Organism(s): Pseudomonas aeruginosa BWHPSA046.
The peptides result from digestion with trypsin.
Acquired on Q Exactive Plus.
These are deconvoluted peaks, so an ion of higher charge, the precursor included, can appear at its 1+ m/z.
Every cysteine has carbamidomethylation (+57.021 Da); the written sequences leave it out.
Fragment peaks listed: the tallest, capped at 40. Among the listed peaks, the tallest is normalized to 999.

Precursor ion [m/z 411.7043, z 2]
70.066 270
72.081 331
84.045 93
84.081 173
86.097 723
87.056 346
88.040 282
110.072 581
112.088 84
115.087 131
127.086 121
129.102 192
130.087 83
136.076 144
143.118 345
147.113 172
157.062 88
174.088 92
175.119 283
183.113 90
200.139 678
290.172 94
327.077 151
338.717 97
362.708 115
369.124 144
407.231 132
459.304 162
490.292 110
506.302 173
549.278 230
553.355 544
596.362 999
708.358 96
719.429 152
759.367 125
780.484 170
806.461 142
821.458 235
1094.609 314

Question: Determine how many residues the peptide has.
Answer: 7 amino acid residues.

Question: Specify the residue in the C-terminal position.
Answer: The residue is lysine (K).

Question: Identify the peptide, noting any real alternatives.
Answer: NSDVM[+15.9949]IK, probability 99%

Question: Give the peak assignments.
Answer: y1 147.113, y3 407.231, y4 506.302, y6 708.358, y1-H2O 129.102, y1-NH3 130.087, a1 87.056, a2 174.088, imm(V) 72.081, imm(K-NH3) 84.081, imm(L/I) 86.097, imm(D) 88.040

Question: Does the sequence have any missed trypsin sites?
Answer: None were missed.

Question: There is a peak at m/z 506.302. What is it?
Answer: The annotation at m/z 506.302 is y4, which stands for the last 4 residues (VMIK), charge 1+.